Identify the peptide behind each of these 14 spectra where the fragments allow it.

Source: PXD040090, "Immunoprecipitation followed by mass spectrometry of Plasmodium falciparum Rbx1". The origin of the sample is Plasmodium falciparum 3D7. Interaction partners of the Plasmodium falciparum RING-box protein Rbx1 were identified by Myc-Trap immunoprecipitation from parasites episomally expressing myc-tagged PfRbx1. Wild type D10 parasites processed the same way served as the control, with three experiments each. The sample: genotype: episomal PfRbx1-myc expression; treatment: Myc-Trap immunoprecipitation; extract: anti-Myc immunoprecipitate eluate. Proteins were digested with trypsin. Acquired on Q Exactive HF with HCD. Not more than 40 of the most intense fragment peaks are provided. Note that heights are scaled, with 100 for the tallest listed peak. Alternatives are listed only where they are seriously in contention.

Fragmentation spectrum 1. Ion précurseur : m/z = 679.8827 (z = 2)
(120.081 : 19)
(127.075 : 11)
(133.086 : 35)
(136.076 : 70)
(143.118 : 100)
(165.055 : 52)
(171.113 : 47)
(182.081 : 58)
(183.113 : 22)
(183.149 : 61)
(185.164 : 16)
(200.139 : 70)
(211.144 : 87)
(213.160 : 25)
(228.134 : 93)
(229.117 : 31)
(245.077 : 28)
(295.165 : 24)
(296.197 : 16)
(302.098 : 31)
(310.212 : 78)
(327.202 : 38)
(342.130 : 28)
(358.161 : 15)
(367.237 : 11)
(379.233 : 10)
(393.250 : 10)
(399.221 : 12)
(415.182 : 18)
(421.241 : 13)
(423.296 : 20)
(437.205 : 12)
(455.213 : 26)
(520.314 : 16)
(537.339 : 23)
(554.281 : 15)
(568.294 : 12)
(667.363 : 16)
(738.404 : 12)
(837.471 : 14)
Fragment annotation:
136.08 → immonium Y
143.12 → a2
171.11 → b2
182.08 → y1
295.17 → y2
310.21 → int(PIV)
327.20 → int(VLN)
342.13 → int(DEP)
358.16 → int(IDE)
399.22 → b4
423.30 → int(PIVL)
455.21 → int(IDEP)
537.34 → int(PIVLN)
738.40 → b7
837.47 → b8
Proposed peptide: GIIDEPIVLNIY - confident, 99%
Explained intensity: 44% | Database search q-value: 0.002 | Order not shown by the fragments: G1-I2, I3-D4, E5-I7, L9-N10

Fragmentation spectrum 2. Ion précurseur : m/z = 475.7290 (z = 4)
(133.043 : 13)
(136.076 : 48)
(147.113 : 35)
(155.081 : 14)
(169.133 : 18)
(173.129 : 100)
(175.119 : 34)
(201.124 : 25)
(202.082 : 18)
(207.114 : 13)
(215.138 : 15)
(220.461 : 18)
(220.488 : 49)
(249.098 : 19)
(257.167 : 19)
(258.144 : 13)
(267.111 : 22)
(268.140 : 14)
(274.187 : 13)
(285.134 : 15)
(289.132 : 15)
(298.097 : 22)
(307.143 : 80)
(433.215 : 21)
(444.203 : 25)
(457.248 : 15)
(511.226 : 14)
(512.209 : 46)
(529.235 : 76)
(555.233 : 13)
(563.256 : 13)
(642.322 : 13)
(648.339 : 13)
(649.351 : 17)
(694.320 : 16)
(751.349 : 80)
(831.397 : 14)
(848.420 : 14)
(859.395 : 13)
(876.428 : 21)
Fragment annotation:
133.04 → immonium C(cam)
147.11 → y1
268.14 → b2-NH3
289.13 → y2-H2O
307.14 → y2
444.20 → y3
511.23 → b4-H2O
512.21 → b4-NH3
529.24 → b4
555.23 → y4-NH3
563.26 → b9-NH3^2
642.32 → b5
859.40 → b7-NH3
876.43 → b7
Proposed peptide: QREDISFHEIAQHC(cam)K with an M+2 precursor - leaning, 75%; alternatively QREDISFHEIAQ(deam)HC(cam)K with an M+1 precursor - doubtful, 15%

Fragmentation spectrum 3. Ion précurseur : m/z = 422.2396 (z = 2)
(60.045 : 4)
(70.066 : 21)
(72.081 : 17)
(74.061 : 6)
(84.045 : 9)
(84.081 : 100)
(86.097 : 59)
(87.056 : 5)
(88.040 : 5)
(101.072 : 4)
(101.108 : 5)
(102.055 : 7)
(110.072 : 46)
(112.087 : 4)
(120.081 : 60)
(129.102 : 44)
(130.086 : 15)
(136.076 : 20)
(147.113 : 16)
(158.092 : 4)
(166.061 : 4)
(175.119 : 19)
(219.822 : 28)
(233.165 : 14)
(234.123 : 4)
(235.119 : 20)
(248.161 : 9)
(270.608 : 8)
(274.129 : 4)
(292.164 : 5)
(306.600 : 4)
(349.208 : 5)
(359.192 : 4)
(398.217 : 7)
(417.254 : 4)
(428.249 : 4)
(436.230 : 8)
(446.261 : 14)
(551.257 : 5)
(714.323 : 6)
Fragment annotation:
70.07 → immonium P
74.06 → immonium T
84.08 → immonium K-NH3
86.10 → immonium L/I
101.11 → immonium K
110.07 → immonium H
120.08 → immonium F
129.10 → y1-H2O
130.09 → y1-NH3
147.11 → y1
233.17 → a2
235.12 → int(HP)
248.16 → y2
292.16 → y5^2
349.21 → y3
398.22 → b3
428.25 → y4-H2O
446.26 → y4
Proposed peptide: FIHPTTK - fairly confident, 90%
Explained intensity: 72% | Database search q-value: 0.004 | Order not shown by the fragments: F1-I2

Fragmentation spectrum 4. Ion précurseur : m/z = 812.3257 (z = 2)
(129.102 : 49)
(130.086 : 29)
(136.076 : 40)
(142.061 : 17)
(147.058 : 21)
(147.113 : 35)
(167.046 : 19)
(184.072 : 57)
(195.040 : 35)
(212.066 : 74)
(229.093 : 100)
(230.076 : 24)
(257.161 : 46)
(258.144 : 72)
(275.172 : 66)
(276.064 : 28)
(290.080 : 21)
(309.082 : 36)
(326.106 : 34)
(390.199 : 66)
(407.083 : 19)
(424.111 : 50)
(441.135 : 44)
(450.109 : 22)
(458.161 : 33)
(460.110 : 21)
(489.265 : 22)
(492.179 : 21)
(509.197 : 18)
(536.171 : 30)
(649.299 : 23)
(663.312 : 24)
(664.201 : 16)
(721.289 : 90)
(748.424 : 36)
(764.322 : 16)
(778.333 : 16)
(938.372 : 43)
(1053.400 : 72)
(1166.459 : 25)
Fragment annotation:
129.10 → y1-H2O
130.09 → y1-NH3
147.11 → y1
212.07 → b2-NH3
229.09 → b2
230.08 → int(ND)
257.16 → y2-H2O
258.14 → y2-NH3
275.17 → y2
276.06 → int(DC(cam))
290.08 → int(DC(pam))
326.11 → b3-NH3
390.20 → y3
441.14 → b4-NH3
450.11 → int(C(cam)DC(pam))
458.16 → b4
489.27 → y4
663.31 → y5
778.33 → y6
938.37 → y7
1053.40 → y8
Proposed peptide: NNNDIDC(cam)DC(pam)VDQK - fairly confident, 90%
Explained intensity: 61% | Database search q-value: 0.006 | Order not shown by the fragments: N3-D4

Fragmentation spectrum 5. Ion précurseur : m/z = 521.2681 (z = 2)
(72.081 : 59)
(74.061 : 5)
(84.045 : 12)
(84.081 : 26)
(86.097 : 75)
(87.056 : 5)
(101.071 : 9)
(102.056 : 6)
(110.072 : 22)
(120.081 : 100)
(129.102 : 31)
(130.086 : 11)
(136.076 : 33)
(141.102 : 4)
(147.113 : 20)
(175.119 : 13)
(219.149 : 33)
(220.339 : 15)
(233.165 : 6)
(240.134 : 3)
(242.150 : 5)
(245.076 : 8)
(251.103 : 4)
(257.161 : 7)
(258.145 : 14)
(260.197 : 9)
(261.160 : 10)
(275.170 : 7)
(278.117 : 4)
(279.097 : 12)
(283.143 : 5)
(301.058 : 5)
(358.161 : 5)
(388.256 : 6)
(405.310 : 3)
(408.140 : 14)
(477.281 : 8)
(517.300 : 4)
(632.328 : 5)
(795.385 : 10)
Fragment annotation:
72.08 → immonium V
84.05 → immonium E-H2O
84.08 → immonium K-NH3
86.10 → immonium L/I
101.07 → immonium Q
102.06 → immonium E
120.08 → immonium F
129.10 → y1-H2O
130.09 → y1-NH3
136.08 → immonium Y
147.11 → y1
219.15 → a2
242.15 → int(LQ)
245.08 → int(DE)
251.10 → int(YD-CO)
257.16 → y2-H2O
258.15 → y2-NH3
275.17 → y2
279.10 → int(YD)
358.16 → int(DEL)
388.26 → y3
408.14 → int(YDE)
517.30 → y4
632.33 → y5
795.39 → y6
Proposed peptide: VFYDELQK - confident, 98%
Explained intensity: 81% | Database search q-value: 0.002 | Order not shown by the fragments: V1-F2

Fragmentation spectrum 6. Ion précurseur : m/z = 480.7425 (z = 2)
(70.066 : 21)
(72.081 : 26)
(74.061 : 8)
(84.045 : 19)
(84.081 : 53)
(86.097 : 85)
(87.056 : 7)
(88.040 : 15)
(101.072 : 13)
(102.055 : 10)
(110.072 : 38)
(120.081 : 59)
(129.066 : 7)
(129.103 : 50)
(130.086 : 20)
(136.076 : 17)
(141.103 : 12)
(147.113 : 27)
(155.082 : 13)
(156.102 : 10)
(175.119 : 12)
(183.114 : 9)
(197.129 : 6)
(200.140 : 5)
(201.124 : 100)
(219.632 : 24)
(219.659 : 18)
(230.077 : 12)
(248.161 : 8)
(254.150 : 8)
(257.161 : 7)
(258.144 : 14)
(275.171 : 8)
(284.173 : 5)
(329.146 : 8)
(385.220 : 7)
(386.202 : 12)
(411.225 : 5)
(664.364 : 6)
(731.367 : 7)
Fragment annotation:
72.08 → immonium V
84.05 → immonium Q-NH3
84.08 → immonium K-NH3
86.10 → immonium L/I
87.06 → immonium N
88.04 → a1
101.07 → immonium Q
129.10 → y1-H2O
130.09 → y1-NH3
147.11 → y1
201.12 → a2
257.16 → y2-H2O
258.14 → y2-NH3
275.17 → y2
329.15 → int(NDV)
385.22 → y3-H2O
386.20 → y3-NH3
731.37 → y6
Proposed peptide: DINDVQQK with an M+1 precursor - leaning, 75%

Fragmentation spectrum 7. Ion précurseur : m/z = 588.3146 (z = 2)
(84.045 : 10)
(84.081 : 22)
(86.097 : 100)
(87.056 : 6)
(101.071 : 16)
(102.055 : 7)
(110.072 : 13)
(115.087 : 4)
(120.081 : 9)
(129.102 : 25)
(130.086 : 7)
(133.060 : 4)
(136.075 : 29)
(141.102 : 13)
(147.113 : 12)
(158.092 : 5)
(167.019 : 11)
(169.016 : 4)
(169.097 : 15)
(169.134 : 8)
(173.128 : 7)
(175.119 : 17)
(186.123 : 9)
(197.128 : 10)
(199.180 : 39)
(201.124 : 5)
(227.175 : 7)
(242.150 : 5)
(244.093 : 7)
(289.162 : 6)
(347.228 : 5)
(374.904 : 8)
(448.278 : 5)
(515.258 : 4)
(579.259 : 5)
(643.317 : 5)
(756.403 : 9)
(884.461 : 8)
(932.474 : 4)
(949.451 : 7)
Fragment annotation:
84.05 → immonium E-H2O
84.08 → immonium K-NH3
86.10 → immonium L/I
87.06 → immonium N
102.06 → immonium E
129.10 → y1-H2O
130.09 → y1-NH3
147.11 → y1
199.18 → a2
227.18 → b2
289.16 → y5^2
347.23 → y3
448.28 → y4
949.45 → y8
Proposed peptide: LLNEEETSLK - leaning, 80%

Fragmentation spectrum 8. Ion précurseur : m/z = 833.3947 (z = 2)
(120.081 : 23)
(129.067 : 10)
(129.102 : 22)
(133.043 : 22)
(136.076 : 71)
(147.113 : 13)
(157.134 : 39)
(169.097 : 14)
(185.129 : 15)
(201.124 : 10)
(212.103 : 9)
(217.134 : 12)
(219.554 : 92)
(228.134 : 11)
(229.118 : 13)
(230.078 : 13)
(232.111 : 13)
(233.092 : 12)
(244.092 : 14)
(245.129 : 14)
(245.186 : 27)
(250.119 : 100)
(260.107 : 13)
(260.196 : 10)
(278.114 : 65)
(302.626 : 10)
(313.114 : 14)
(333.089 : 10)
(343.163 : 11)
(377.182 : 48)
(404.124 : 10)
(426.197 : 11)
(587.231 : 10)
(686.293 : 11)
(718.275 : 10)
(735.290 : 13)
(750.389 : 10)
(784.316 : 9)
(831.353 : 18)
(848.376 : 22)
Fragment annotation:
133.04 → immonium C(cam)
136.08 → immonium Y
157.13 → int(AI-CO)
185.13 → int(AI)
201.12 → int(VE-CO)
228.13 → int(NL)
229.12 → int(VE)
230.08 → int(DN)
232.11 → int(C(cam)V-CO)
244.09 → int(DQ)
245.19 → y2
250.12 → a2
260.11 → int(C(cam)V)
278.11 → b2
343.16 → int(DNL)
377.18 → b3
404.12 → int(DQC(cam))
718.28 → b6-NH3
735.29 → b6
831.35 → b7-NH3
848.38 → b7
Proposed peptide: NYVEDNLDQC(cam)VAIL - leaning, 80%

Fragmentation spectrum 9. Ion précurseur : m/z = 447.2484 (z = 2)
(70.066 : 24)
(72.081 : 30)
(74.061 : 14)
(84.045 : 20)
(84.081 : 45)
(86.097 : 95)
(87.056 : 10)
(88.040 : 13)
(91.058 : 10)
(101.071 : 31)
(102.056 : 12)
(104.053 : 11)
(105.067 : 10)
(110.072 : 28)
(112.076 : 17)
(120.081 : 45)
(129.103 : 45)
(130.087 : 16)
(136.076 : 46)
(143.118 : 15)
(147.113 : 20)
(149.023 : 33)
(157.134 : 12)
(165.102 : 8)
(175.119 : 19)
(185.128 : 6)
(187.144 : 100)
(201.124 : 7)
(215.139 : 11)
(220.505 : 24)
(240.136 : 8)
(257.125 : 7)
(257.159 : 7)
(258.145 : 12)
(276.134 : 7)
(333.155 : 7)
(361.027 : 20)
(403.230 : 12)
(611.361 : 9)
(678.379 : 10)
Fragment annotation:
74.06 → a1
84.05 → immonium Q-NH3
84.08 → immonium K-NH3
86.10 → immonium L/I
101.07 → immonium Q
120.08 → immonium F
129.10 → y1-H2O
130.09 → y1-NH3
147.11 → y1
187.14 → a2
215.14 → b2
257.13 → int(QGA)
257.16 → y2-H2O
258.15 → y2-NH3
333.16 → int(FQG)
403.23 → y4
Proposed peptide: TLFQGAQK with an M+1 precursor - tentative, 60%

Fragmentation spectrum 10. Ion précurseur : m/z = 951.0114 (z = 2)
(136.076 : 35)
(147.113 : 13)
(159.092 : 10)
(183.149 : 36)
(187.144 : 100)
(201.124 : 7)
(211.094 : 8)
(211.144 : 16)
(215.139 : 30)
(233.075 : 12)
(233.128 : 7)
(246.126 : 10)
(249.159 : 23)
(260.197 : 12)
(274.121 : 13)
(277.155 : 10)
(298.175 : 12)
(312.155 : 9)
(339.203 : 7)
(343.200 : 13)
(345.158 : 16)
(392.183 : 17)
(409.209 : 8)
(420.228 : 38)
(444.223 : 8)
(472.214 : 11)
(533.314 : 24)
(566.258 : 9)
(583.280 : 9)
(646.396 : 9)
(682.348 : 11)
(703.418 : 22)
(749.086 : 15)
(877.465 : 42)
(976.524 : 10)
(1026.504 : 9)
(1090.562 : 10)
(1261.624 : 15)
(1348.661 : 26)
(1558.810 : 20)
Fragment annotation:
147.11 → y1
183.15 → int(PL-CO)
187.14 → a2
201.12 → int(LS)
211.14 → int(PL)
215.14 → b2
246.13 → int(VC(pam)-CO)
260.20 → y2
274.12 → int(VC(pam))
298.18 → int(PLS)
339.20 → int(LQP)
343.20 → b3
345.16 → int(C(pam)GL)
420.23 → y3
533.31 → y4
583.28 → int(PLSGNN)
646.40 → y5
703.42 → y6
877.47 → y7
976.52 → y8
1348.66 → y12
1558.81 → y14
Proposed peptide: TLQPLSGNNVC(pam)GLLC(cam)IK - fairly confident, 90%
Explained intensity: 68% | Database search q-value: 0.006 | Order not shown by the fragments: T1-L2, P4-L5, S6-N9

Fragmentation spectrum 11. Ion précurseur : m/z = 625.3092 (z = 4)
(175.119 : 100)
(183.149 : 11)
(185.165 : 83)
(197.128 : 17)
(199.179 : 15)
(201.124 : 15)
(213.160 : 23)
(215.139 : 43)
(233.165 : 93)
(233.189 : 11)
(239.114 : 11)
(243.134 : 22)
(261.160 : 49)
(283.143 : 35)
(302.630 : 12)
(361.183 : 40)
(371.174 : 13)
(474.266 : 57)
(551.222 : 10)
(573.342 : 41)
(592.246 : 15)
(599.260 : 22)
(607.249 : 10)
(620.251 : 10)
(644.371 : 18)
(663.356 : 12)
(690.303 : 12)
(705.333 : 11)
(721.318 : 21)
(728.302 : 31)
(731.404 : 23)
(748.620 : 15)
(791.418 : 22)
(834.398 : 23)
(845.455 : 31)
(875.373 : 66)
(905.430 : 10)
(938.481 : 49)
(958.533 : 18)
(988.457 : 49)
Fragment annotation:
175.12 → y1
185.17 → a2
213.16 → b2
361.18 → y3
474.27 → y4
573.34 → y5
644.37 → y6
721.32 → b12^2
731.40 → y7
845.46 → y8
958.53 → y9
Proposed peptide: VLETHEDHVITEVLNSAVIGER with a calcium ion in place of two protons (+37.947 Da) (unlocalised) - tentative, 40%

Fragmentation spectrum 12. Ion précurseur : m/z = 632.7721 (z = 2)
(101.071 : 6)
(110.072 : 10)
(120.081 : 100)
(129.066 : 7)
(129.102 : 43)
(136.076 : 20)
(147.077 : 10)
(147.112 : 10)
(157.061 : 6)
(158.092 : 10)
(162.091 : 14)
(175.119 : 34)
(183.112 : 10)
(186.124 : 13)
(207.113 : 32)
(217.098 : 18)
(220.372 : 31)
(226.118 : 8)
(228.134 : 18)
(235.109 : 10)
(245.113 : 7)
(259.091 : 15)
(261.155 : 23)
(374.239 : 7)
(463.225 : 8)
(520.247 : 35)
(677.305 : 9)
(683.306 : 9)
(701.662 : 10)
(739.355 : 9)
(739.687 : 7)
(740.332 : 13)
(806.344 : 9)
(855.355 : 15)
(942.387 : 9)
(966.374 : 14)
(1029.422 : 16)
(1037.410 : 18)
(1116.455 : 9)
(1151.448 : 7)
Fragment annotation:
158.09 → y1-NH3
175.12 → y1
228.13 → b2
677.31 → y5
806.34 → y6
966.37 → y7
1037.41 → y8
1151.45 → y9
Proposed peptide: INAC(cam)ENC(pam)VDR - leaning, 70%

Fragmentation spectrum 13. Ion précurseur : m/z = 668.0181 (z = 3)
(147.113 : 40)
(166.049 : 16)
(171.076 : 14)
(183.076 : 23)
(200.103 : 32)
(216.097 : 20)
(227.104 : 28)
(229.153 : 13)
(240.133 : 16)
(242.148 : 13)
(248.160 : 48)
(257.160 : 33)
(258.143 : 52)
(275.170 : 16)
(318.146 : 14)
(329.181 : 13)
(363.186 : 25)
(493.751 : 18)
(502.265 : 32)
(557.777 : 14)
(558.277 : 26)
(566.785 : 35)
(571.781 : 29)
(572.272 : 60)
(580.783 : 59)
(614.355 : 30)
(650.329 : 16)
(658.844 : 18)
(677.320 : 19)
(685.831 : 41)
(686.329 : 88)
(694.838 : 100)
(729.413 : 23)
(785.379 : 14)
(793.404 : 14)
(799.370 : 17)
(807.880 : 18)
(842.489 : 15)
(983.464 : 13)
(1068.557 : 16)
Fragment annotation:
147.11 → y1
183.08 → b2-NH3
200.10 → b2
248.16 → y2
363.19 → y3
729.41 → y7-CH4SO
793.40 → y7
983.46 → b8
Proposed peptide: AQELRPNC(pam)LLGM(ox)LLDTK - doubtful, 35%

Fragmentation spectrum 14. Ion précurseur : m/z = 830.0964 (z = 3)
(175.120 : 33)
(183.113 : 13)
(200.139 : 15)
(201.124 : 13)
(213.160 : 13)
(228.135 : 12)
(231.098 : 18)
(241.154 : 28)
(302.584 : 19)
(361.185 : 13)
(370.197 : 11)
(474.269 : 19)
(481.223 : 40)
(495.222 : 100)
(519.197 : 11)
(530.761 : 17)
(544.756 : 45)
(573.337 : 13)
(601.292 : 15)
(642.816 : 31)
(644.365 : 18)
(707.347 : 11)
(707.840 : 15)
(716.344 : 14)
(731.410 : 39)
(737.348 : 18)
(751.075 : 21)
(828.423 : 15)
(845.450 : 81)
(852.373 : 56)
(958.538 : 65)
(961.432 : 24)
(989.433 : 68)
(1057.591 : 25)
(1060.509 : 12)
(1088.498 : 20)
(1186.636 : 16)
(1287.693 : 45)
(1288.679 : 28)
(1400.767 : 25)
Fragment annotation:
175.12 → y1
200.14 → int(LN-CO)
213.16 → a2
228.14 → int(LN)
231.10 → int(ET)
241.15 → b2
361.19 → y3
370.20 → b3
474.27 → y4
495.22 → b8^2
519.20 → int(HEDH)
544.76 → b9^2
573.34 → y5
601.29 → b10^2
642.82 → b11-H2O^2
644.37 → y6
707.35 → b12-H2O^2
716.34 → b12^2
731.41 → y7
737.35 → b6
828.42 → y8-NH3
845.45 → y8
852.37 → b7
958.54 → y9
989.43 → b8
1057.59 → y10
1060.51 → a9
1088.50 → b9
1186.64 → y11
1287.69 → y12
1400.77 → y13
Proposed peptide: (fo)-VLETHEDHVITEVLNSAVIGER - fairly confident, 90%
Explained intensity: 83% | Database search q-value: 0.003 | Order not shown by the fragments: V1-L2, T4-E6, G20-E21